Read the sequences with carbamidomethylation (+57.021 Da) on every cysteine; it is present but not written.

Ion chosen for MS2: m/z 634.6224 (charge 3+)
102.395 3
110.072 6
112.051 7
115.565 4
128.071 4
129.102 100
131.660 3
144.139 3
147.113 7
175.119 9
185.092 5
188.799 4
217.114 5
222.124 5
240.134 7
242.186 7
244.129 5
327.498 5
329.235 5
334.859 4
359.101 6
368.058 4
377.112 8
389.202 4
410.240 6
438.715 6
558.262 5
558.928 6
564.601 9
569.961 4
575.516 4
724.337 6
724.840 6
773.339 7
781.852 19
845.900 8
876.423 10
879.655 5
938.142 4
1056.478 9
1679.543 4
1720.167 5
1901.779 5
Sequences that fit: not identified
Neutral mass: 1900.845 Da

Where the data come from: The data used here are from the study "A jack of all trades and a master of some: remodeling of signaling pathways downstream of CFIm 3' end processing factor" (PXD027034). Sample species: Homo sapiens. Recorded on Q Exactive HF.